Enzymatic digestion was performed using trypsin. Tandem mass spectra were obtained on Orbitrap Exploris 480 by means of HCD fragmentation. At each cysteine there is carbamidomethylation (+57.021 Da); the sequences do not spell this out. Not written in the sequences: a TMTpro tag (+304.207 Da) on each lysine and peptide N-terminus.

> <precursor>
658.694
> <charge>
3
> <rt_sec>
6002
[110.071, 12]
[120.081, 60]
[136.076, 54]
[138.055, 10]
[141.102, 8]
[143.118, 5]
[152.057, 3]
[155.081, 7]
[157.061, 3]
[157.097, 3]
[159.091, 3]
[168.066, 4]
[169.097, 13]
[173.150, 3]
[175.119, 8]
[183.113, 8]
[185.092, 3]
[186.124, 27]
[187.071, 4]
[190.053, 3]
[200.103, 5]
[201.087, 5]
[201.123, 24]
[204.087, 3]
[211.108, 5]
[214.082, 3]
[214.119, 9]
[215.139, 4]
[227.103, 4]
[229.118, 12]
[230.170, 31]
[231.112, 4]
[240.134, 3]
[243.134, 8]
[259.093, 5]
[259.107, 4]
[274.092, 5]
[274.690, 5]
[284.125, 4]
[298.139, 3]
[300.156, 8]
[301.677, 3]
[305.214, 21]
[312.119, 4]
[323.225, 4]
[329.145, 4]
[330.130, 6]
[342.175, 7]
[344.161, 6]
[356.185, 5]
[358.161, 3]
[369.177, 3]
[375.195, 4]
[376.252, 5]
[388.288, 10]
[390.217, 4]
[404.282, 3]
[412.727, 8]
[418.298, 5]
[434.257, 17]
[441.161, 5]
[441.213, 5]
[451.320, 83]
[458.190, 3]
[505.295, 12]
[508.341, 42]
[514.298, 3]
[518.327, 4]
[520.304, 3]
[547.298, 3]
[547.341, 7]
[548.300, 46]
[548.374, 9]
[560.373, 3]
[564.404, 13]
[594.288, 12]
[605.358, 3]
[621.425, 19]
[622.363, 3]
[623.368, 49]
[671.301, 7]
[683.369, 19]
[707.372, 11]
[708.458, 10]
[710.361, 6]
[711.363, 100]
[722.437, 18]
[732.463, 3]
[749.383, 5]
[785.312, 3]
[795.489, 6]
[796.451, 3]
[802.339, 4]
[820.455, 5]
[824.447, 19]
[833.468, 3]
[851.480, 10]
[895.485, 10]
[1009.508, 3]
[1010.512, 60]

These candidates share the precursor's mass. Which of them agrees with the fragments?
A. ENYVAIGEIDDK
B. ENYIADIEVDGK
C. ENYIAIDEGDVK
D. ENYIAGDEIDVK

Answer: B
In terms of matched b and y ions, the counts are 5 for A, 11 for B, 8 for C and 6 for D.

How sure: confident
Fragment assignments: {"imm(Y)": 136.076, "AD internal": 187.071, "DI-CO internal": 201.123, "IE-CO internal": 215.139, "DI internal": 229.118, "IE internal": 243.134, "IAD internal": 300.156, "tag ion": 305.214, "DIE internal": 358.161, "b1": 434.257, "y1": 451.320, "y2": 508.341, "a2": 520.304, "b2": 548.300, "y3-H2O": 605.358, "y3": 623.368, "a3": 683.369, "b3": 711.363, "y4": 722.437, "a4": 796.451, "b4": 824.447, "y5-H2O": 833.468, "y5": 851.480, "b5": 895.485, "b6": 1010.512}